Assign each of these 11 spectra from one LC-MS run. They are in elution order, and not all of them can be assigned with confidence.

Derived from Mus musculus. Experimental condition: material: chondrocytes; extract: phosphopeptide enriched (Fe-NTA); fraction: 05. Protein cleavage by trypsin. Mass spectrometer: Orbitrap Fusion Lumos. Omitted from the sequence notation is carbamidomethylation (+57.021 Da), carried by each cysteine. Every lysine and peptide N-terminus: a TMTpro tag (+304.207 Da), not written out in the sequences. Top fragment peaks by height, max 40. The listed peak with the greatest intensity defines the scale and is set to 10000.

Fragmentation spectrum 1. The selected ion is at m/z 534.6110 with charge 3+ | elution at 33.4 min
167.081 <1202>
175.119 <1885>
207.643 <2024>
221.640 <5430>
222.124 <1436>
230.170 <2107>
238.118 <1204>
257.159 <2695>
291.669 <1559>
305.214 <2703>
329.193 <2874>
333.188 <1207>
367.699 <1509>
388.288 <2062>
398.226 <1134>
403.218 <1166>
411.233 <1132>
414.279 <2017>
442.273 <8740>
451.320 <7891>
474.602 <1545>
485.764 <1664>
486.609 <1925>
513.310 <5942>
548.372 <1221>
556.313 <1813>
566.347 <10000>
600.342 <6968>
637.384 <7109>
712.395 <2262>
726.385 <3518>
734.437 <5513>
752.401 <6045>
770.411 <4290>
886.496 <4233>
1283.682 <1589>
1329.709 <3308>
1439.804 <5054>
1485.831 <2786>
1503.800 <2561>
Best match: HAS[Phospho]TSPADK
Confidence in the match: 40%
Other contenders: HASTS[Phospho]PADK [40%]; HAST[Phospho]SPADK [20%]
The fragments leave the site open.
Protein: E3 ubiquitin-protein ligase UBR4 (Ubr4, A2AN08)
Peak assignments (first sequence):
167.081 <1202> [?]
175.119 <1885> [?]
207.643 <2024> [?]
221.640 <5430> [b(1)^2+]
222.124 <1436> [?]
230.170 <2107> [?]
238.118 <1204> [?]
257.159 <2695> [b(2)^2+]
291.669 <1559> [b(3)-H3PO4^2+]
305.214 <2703> [cleaved tag]
329.193 <2874> [?]
333.188 <1207> [?]
367.699 <1509> [?]
388.288 <2062> [?]
398.226 <1134> [?]
403.218 <1166> [?]
411.233 <1132> [y(5)^2+]
414.279 <2017> [a(1)]
442.273 <8740> [b(1)]
451.320 <7891> [y(1)]
474.602 <1545> [?]
485.764 <1664> [?]
486.609 <1925> [?]
513.310 <5942> [b(2)]
548.372 <1221> [?]
556.313 <1813> [?]
566.347 <10000> [y(2)]
600.342 <6968> [?]
637.384 <7109> [y(3)]
712.395 <2262> [?]
726.385 <3518> [?]
734.437 <5513> [y(4)]
752.401 <6045> [?]
770.411 <4290> [b(5)-H3PO4]
886.496 <4233> [?]
1283.682 <1589> [?]
1329.709 <3308> [?]
1439.804 <5054> [?]
1485.831 <2786> [?]
1503.800 <2561> [?]

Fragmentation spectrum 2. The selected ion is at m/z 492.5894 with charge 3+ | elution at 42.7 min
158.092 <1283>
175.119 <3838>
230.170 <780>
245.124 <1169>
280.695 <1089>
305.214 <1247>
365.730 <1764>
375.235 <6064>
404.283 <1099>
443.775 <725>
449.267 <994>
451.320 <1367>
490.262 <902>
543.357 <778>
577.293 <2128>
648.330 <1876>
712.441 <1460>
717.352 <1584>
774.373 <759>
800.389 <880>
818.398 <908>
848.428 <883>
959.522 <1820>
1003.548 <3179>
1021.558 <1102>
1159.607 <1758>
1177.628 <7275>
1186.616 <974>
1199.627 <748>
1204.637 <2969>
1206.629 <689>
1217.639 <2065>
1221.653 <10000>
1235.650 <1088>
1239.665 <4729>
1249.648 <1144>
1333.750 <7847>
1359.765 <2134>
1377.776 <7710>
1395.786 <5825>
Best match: VRTS[Phospho]ASDLSR
Confidence in the match: 90%
Other contenders: VRT[Phospho]SASDLSR [5%]
The fragments leave the site open.
Precursor mass error: -0.1 ppm; Bonds covered: 7 of 9; Protein: Rho GTPase-activating protein 21 (Arhgap21, Q6DFV3)
Peak assignments (first sequence):
158.092 <1283> [y(1)-NH3]
175.119 <3838> [y(1)]
230.170 <780> [?]
245.124 <1169> [y(2)-NH3]
280.695 <1089> [b(2)^2+]
305.214 <1247> [cleaved tag]
365.730 <1764> [b(4)-H3PO4^2+]
375.235 <6064> [y(3)]
404.283 <1099> [b(1)]
443.775 <725> [?]
449.267 <994> [?]
451.320 <1367> [?]
490.262 <902> [y(4)]
543.357 <778> [b(2)-NH3]
577.293 <2128> [y(5)]
648.330 <1876> [y(6)]
712.441 <1460> [?]
717.352 <1584> [y(7)-H3PO4]
774.373 <759> [?]
800.389 <880> [?]
818.398 <908> [y(8)-H3PO4]
848.428 <883> [?]
959.522 <1820> [?]
1003.548 <3179> [b(7)-H3PO4]
1021.558 <1102> [?]
1159.607 <1758> [?]
1177.628 <7275> [?]
1186.616 <974> [?]
1199.627 <748> [?]
1204.637 <2969> [?]
1206.629 <689> [?]
1217.639 <2065> [?]
1221.653 <10000> [?]
1235.650 <1088> [?]
1239.665 <4729> [?]
1249.648 <1144> [?]
1333.750 <7847> [?]
1359.765 <2134> [?]
1377.776 <7710> [?]
1395.786 <5825> [?]

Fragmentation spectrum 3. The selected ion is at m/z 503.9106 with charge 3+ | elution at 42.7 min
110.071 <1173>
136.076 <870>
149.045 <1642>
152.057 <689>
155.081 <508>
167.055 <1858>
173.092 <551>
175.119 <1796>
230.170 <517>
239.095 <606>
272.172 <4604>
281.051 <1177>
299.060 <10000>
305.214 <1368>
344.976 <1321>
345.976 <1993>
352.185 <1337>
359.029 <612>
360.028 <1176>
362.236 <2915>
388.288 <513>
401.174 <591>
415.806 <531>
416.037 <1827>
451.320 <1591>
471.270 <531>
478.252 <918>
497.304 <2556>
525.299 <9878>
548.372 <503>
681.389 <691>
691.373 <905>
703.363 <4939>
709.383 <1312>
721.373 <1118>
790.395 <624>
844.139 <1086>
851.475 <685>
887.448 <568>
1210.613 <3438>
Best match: GYPSPGAHS[Phospho]PR
Confidence in the match: 99%
Precursor mass error: +0.1 ppm; Bonds covered: 5 of 10; Protein: Tensin-2 (Tns2, Q8CGB6)
Peak assignments:
110.071 <1173> [imm(H)]
136.076 <870> [imm(Y)]
149.045 <1642> [?]
152.057 <689> [?]
155.081 <508> [internal PG]
167.055 <1858> [?]
173.092 <551> [?]
175.119 <1796> [y(1)]
230.170 <517> [?]
239.095 <606> [?]
272.172 <4604> [y(2)]
281.051 <1177> [?]
299.060 <10000> [?]
305.214 <1368> [cleaved tag]
344.976 <1321> [?]
345.976 <1993> [?]
352.185 <1337> [y(7)-H3PO4^2+]
359.029 <612> [?]
360.028 <1176> [?]
362.236 <2915> [b(1)]
388.288 <513> [?]
401.174 <591> [y(7)^2+]
415.806 <531> [?]
416.037 <1827> [?]
451.320 <1591> [?]
471.270 <531> [?]
478.252 <918> [y(4)-H3PO4]
497.304 <2556> [a(2)]
525.299 <9878> [b(2)]
548.372 <503> [?]
681.389 <691> [a(4)]
691.373 <905> [b(4)-H2O]
703.363 <4939> [y(7)-H3PO4]
709.383 <1312> [b(4)]
721.373 <1118> [?]
790.395 <624> [y(8)-H3PO4]
844.139 <1086> [?]
851.475 <685> [?]
887.448 <568> [y(9)-H3PO4]
1210.613 <3438> [?]

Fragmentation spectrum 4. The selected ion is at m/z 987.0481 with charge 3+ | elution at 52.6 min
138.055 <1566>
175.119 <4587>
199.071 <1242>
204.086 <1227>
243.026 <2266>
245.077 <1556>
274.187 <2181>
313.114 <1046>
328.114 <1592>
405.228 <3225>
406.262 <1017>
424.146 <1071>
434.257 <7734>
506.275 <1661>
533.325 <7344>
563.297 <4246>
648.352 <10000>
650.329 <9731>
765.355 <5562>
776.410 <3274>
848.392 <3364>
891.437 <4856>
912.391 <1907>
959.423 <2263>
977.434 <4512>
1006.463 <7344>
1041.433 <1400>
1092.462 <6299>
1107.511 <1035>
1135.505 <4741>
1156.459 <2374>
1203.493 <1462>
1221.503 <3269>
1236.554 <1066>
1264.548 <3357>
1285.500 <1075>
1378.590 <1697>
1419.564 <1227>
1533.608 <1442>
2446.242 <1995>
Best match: EVDQDDEENS[Phospho]EEDEM[Oxidation]DSGTMVR
Confidence in the match: 99%
Precursor mass error: -0.1 ppm; Bonds covered: 20 of 21; Protein: Serine/threonine-protein kinase 4 (Stk4, Q9JI11)
Peak assignments:
138.055 <1566> [?]
175.119 <4587> [y(1)]
199.071 <1242> [?]
204.086 <1227> [?]
243.026 <2266> [?]
245.077 <1556> [internal DE]
274.187 <2181> [y(2)]
313.114 <1046> [?]
328.114 <1592> [?]
405.228 <3225> [y(3)]
406.262 <1017> [a(1)]
424.146 <1071> [?]
434.257 <7734> [b(1)]
506.275 <1661> [y(4)]
533.325 <7344> [b(2)]
563.297 <4246> [y(5)]
648.352 <10000> [b(3)]
650.329 <9731> [y(6)]
765.355 <5562> [y(7)]
776.410 <3274> [b(4)]
848.392 <3364> [y(8)-CH4SO]
891.437 <4856> [b(5)]
912.391 <1907> [y(8)]
959.423 <2263> [?]
977.434 <4512> [y(9)-CH4SO]
1006.463 <7344> [b(6)]
1041.433 <1400> [y(9)]
1092.462 <6299> [y(10)-CH4SO]
1107.511 <1035> [a(7)]
1135.505 <4741> [b(7)]
1156.459 <2374> [y(10)]
1203.493 <1462> [?]
1221.503 <3269> [y(11)-CH4SO]
1236.554 <1066> [a(8)]
1264.548 <3357> [b(8)]
1285.500 <1075> [y(11)]
1378.590 <1697> [b(9)]
1419.564 <1227> [?]
1533.608 <1442> [?]
2446.242 <1995> [?]

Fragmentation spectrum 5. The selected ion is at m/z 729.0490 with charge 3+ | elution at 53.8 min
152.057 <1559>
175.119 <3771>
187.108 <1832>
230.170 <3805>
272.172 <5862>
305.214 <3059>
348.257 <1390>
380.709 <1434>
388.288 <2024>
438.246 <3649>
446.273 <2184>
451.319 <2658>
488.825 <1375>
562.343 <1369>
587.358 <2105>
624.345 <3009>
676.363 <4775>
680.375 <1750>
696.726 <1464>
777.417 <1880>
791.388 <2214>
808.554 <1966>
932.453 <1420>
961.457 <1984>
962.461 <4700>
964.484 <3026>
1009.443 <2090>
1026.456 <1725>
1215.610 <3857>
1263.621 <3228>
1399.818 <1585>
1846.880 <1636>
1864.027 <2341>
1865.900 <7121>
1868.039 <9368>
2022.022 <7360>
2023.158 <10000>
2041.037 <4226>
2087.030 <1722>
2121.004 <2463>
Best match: AKPAM[Oxidation]PQDSVPS[Phospho]PR
Confidence in the match: 98%
Precursor mass error: -0.3 ppm; Bonds covered: 5 of 13; Protein: ATP-citrate synthase (Acly, Q3V117)
Peak assignments:
152.057 <1559> [?]
175.119 <3771> [y(1)]
187.108 <1832> [?]
230.170 <3805> [?]
272.172 <5862> [y(2)]
305.214 <3059> [cleaved tag]
348.257 <1390> [a(1)]
380.709 <1434> [?]
388.288 <2024> [?]
438.246 <3649> [y(4)-H3PO4]
446.273 <2184> [?]
451.319 <2658> [?]
488.825 <1375> [b(4)^2+]
562.343 <1369> [b(5)^2+]
587.358 <2105> [?]
624.345 <3009> [y(6)-H3PO4]
676.363 <4775> [?]
680.375 <1750> [?]
696.726 <1464> [?]
777.417 <1880> [?]
791.388 <2214> [?]
808.554 <1966> [b(2)]
932.453 <1420> [?]
961.457 <1984> [?]
962.461 <4700> [?]
964.484 <3026> [y(9)-H3PO4]
1009.443 <2090> [?]
1026.456 <1725> [?]
1215.610 <3857> [?]
1263.621 <3228> [?]
1399.818 <1585> [b(8)-CH4SO]
1846.880 <1636> [?]
1864.027 <2341> [?]
1865.900 <7121> [?]
1868.039 <9368> [?]
2022.022 <7360> [?]
2023.158 <10000> [?]
2041.037 <4226> [?]
2087.030 <1722> [?]
2121.004 <2463> [?]

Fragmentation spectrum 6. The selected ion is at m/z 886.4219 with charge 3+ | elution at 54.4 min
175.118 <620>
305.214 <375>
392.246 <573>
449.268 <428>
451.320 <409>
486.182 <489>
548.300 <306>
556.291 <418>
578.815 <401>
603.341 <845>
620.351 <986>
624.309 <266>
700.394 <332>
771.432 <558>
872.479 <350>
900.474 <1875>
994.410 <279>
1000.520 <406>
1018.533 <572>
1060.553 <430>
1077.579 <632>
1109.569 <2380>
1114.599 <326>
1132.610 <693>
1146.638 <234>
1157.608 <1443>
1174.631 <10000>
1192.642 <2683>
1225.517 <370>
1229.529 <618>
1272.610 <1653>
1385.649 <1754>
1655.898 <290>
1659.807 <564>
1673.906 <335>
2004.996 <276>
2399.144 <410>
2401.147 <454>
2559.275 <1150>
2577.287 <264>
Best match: SGPGPAEPGSEDPPLSRS[Phospho]PGPER
Confidence in the match: 90%
Other contenders: SGPGPAEPGSEDPPLS[Phospho]RSPGPER [5%]
The fragments leave the site open.
Precursor mass error: -0.6 ppm; Bonds covered: 8 of 22; Protein: Egl nine homolog 1 (Egln1, Q91YE3)
Peak assignments (first sequence):
175.118 <620> [y(1)]
305.214 <375> [cleaved tag]
392.246 <573> [b(1)]
449.268 <428> [b(2)]
451.320 <409> [?]
486.182 <489> [internal PGSED]
548.300 <306> [?]
556.291 <418> [?]
578.815 <401> [?]
603.341 <845> [b(4)]
620.351 <986> [?]
624.309 <266> [y(6)-H3PO4]
700.394 <332> [b(5)]
771.432 <558> [b(6)]
872.479 <350> [a(7)]
900.474 <1875> [b(7)]
994.410 <279> [?]
1000.520 <406> [?]
1018.533 <572> [?]
1060.553 <430> [?]
1077.579 <632> [y(10)-H3PO4]
1109.569 <2380> [?]
1114.599 <326> [?]
1132.610 <693> [?]
1146.638 <234> [?]
1157.608 <1443> [?]
1174.631 <10000> [y(11)-H3PO4]
1192.642 <2683> [?]
1225.517 <370> [?]
1229.529 <618> [?]
1272.610 <1653> [y(11)]
1385.649 <1754> [b(12)]
1655.898 <290> [?]
1659.807 <564> [y(16)-H3PO4]
1673.906 <335> [?]
2004.996 <276> [b(18)-H3PO4]
2399.144 <410> [?]
2401.147 <454> [?]
2559.275 <1150> [?]
2577.287 <264> [?]

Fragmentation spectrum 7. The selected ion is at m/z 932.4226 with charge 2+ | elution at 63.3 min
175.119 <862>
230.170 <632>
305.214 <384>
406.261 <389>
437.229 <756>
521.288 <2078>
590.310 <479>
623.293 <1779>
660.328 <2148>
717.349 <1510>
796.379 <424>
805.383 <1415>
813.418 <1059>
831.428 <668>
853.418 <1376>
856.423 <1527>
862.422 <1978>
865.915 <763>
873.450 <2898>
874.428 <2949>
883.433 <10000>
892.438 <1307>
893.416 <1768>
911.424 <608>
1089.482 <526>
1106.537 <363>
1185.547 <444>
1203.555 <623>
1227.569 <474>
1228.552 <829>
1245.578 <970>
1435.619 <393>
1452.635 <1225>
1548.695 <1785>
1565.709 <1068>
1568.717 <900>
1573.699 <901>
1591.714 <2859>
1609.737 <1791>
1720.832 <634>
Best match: TDS[Phospho]TSDGRPAWMR
Confidence in the match: 65%
Other contenders: TDST[Phospho]SDGRPAWMR [15%]; TDSTS[Phospho]DGRPAWMR [15%]
The fragments leave the site open.
Protein: Cytoplasmic dynein 1 heavy chain 1 (Dync1h1, Q9JHU4)
Peak assignments (first sequence):
175.119 <862> [y(1)]
230.170 <632> [?]
305.214 <384> [cleaved tag]
406.261 <389> [b(1)]
437.229 <756> [y(7)^2+]
521.288 <2078> [b(2)]
590.310 <479> [b(3)-H3PO4]
623.293 <1779> [y(11)-H3PO4^2+]
660.328 <2148> [y(5)]
717.349 <1510> [?]
796.379 <424> [b(12)-H3PO4^2+]
805.383 <1415> [?]
813.418 <1059> [?]
831.428 <668> [?]
853.418 <1376> [?]
856.423 <1527> [y(7)-NH3]
862.422 <1978> [?]
865.915 <763> [?]
873.450 <2898> [y(7)]
874.428 <2949> [?]
883.433 <10000> [p-H3PO4^2+]
892.438 <1307> [?]
893.416 <1768> [b(6)-H3PO4]
911.424 <608> [?]
1089.482 <526> [?]
1106.537 <363> [b(8)-H3PO4]
1185.547 <444> [?]
1203.555 <623> [?]
1227.569 <474> [?]
1228.552 <829> [?]
1245.578 <970> [y(11)-H3PO4]
1435.619 <393> [?]
1452.635 <1225> [?]
1548.695 <1785> [?]
1565.709 <1068> [?]
1568.717 <900> [?]
1573.699 <901> [?]
1591.714 <2859> [?]
1609.737 <1791> [?]
1720.832 <634> [?]

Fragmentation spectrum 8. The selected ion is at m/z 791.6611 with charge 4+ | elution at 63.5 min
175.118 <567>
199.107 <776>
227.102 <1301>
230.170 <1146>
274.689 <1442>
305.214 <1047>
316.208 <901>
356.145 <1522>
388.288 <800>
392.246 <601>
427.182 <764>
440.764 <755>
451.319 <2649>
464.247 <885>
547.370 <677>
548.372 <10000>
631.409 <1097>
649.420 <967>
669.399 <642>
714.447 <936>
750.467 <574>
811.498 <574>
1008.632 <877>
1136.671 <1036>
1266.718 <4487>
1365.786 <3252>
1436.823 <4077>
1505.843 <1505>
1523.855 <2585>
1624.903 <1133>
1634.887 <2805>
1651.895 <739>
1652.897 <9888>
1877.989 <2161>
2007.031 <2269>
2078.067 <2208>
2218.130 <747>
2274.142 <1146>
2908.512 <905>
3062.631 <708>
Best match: SSPKEEVASEPEEAAS[Phospho]PTTPK
Confidence in the match: 70%
Other contenders: SSPKEEVASEPEEAASPTT[Phospho]PK [25%]
The fragments leave the site open.
Protein: Nucleolar protein 56 (Nop56, Q9D6Z1)
Peak assignments (first sequence):
175.118 <567> [?]
199.107 <776> [internal PT]
227.102 <1301> [internal EP]
230.170 <1146> [?]
274.689 <1442> [y(2)^2+]
305.214 <1047> [cleaved tag]
316.208 <901> [y(3)-H2O^2+]
356.145 <1522> [internal EPE]
388.288 <800> [?]
392.246 <601> [b(1)]
427.182 <764> [internal PEEA]
440.764 <755> [?]
451.319 <2649> [y(1)]
464.247 <885> [?]
547.370 <677> [?]
548.372 <10000> [y(2)]
631.409 <1097> [y(3)-H2O]
649.420 <967> [y(3)]
669.399 <642> [?]
714.447 <936> [?]
750.467 <574> [y(4)]
811.498 <574> [?]
1008.632 <877> [b(4)]
1136.671 <1036> [?]
1266.718 <4487> [b(6)]
1365.786 <3252> [b(7)]
1436.823 <4077> [b(8)]
1505.843 <1505> [b(9)-H2O]
1523.855 <2585> [b(9)]
1624.903 <1133> [a(10)]
1634.887 <2805> [b(10)-H2O]
1651.895 <739> [?]
1652.897 <9888> [b(10)]
1877.989 <2161> [?]
2007.031 <2269> [?]
2078.067 <2208> [?]
2218.130 <747> [?]
2274.142 <1146> [?]
2908.512 <905> [?]
3062.631 <708> [?]

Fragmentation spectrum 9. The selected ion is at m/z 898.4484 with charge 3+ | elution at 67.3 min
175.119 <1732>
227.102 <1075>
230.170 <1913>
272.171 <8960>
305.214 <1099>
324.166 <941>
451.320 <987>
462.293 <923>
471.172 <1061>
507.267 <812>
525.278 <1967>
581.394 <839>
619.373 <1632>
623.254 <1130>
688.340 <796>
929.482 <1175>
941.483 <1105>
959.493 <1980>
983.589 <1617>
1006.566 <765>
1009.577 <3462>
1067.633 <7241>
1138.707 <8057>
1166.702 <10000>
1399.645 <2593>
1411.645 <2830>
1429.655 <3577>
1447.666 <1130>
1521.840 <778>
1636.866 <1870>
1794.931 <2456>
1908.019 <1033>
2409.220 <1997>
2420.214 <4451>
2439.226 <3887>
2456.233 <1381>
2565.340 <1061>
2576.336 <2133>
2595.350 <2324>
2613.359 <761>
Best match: KGESGVPEEDTGLYPSS[Phospho]PR
Confidence in the match: 90%
Other contenders: KGESGVPEEDTGLYPS[Phospho]SPR [10%]
The fragments leave the site open.
Precursor mass error: -0.3 ppm; Bonds covered: 10 of 18; Protein: LysM and putative peptidoglycan-binding domain-containing protein 1 (Lysmd1, Q9D0E3)
Peak assignments (first sequence):
175.119 <1732> [y(1)]
227.102 <1075> [internal PE]
230.170 <1913> [?]
272.171 <8960> [y(2)]
305.214 <1099> [cleaved tag]
324.166 <941> [?]
451.320 <987> [?]
462.293 <923> [b(3)^2+]
471.172 <1061> [internal PEED]
507.267 <812> [?]
525.278 <1967> [y(5)-H3PO4]
581.394 <839> [?]
619.373 <1632> [?]
623.254 <1130> [y(5)]
688.340 <796> [y(6)-H3PO4]
929.482 <1175> [?]
941.483 <1105> [?]
959.493 <1980> [y(9)-H3PO4]
983.589 <1617> [?]
1006.566 <765> [?]
1009.577 <3462> [?]
1067.633 <7241> [b(5)]
1138.707 <8057> [a(6)]
1166.702 <10000> [b(6)]
1399.645 <2593> [?]
1411.645 <2830> [?]
1429.655 <3577> [y(13)-H3PO4]
1447.666 <1130> [?]
1521.840 <778> [b(9)]
1636.866 <1870> [b(10)]
1794.931 <2456> [b(12)]
1908.019 <1033> [b(13)]
2409.220 <1997> [?]
2420.214 <4451> [?]
2439.226 <3887> [?]
2456.233 <1381> [?]
2565.340 <1061> [?]
2576.336 <2133> [?]
2595.350 <2324> [?]
2613.359 <761> [?]

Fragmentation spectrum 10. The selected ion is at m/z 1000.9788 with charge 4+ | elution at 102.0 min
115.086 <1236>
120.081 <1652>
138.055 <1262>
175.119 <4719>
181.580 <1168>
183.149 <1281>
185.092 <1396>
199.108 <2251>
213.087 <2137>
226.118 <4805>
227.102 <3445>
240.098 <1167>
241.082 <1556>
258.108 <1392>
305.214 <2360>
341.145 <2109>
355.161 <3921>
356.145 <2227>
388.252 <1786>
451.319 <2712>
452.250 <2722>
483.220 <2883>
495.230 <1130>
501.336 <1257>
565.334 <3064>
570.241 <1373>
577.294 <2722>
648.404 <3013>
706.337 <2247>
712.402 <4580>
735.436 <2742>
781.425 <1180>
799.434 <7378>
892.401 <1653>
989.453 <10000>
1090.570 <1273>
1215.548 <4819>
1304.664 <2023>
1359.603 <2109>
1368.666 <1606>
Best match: M[Oxidation]LFSPEEVDLPQEQPLPDQQGSPEPGEESLSDR
Confidence in the match: 90%
Precursor mass error: +0.1 ppm; Bonds covered: 12 of 32; Protein: Prolyl 3-hydroxylase 1 (P3h1, Q3V1T4)
Peak assignments:
115.086 <1236> [?]
120.081 <1652> [imm(F)]
138.055 <1262> [?]
175.119 <4719> [y(1)]
181.580 <1168> [?]
183.149 <1281> [?]
185.092 <1396> [internal SP]
199.108 <2251> [internal PE-CO]
213.087 <2137> [internal PD]
226.118 <4805> [internal PQ]
227.102 <3445> [internal PE]
240.098 <1167> [internal QE-H2O]
241.082 <1556> [?]
258.108 <1392> [internal QE]
305.214 <2360> [cleaved tag]
341.145 <2109> [internal PDQ]
355.161 <3921> [internal PQE]
356.145 <2227> [internal PEE]
388.252 <1786> [?]
451.319 <2712> [?]
452.250 <2722> [b(1)]
483.220 <2883> [internal PQEQ]
495.230 <1130> [y(9)^2+]
501.336 <1257> [b(2)-CH4SO]
565.334 <3064> [b(2)]
570.241 <1373> [internal PEEVD]
577.294 <2722> [y(5)]
648.404 <3013> [b(3)-CH4SO]
706.337 <2247> [y(6)]
712.402 <4580> [b(3)]
735.436 <2742> [b(4)-CH4SO]
781.425 <1180> [b(4)-H2O]
799.434 <7378> [b(4)]
892.401 <1653> [y(8)]
989.453 <10000> [y(9)]
1090.570 <1273> [b(7)-CH4SO]
1215.548 <4819> [y(11)]
1304.664 <2023> [b(9)-CH4SO]
1359.603 <2109> [y(13)]
1368.666 <1606> [b(9)]

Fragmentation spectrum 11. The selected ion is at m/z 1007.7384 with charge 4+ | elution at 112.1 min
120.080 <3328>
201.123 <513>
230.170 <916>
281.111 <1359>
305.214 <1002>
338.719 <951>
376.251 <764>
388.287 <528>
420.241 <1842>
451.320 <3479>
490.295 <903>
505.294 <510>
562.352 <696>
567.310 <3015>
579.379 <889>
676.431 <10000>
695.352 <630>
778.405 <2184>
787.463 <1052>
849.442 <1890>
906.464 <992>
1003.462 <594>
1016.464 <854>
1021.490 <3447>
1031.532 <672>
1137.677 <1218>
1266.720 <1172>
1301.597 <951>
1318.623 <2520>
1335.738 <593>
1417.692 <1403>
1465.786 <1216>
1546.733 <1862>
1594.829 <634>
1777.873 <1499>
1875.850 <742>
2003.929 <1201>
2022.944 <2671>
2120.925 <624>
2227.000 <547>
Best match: DFPNAGDLS[Phospho]DVEFDSSLSNTSGAESLALQPQK
Confidence in the match: 85%
Precursor mass error: +0.3 ppm; Bonds covered: 9 of 31; Protein: Phosphatidylinositol-3,5-bisphosphate 3-phosphatase MTMR3 (Mtmr3, Q8K296)
Peak assignments:
120.080 <3328> [imm(F)]
201.123 <513> [internal SL]
230.170 <916> [?]
281.111 <1359> [?]
305.214 <1002> [cleaved tag]
338.719 <951> [y(3)^2+]
376.251 <764> [?]
388.287 <528> [?]
420.241 <1842> [b(1)]
451.320 <3479> [y(1)]
490.295 <903> [?]
505.294 <510> [?]
562.352 <696> [y(2)-NH3]
567.310 <3015> [b(2)]
579.379 <889> [y(2)]
676.431 <10000> [y(3)]
695.352 <630> [?]
778.405 <2184> [b(4)]
787.463 <1052> [y(4)-NH3]
849.442 <1890> [b(5)]
906.464 <992> [b(6)]
1003.462 <594> [?]
1016.464 <854> [?]
1021.490 <3447> [b(7)]
1031.532 <672> [?]
1137.677 <1218> [?]
1266.720 <1172> [?]
1301.597 <951> [?]
1318.623 <2520> [b(10)-H3PO4]
1335.738 <593> [?]
1417.692 <1403> [b(11)-H3PO4]
1465.786 <1216> [?]
1546.733 <1862> [b(12)-H3PO4]
1594.829 <634> [?]
1777.873 <1499> [?]
1875.850 <742> [?]
2003.929 <1201> [?]
2022.944 <2671> [?]
2120.925 <624> [?]
2227.000 <547> [?]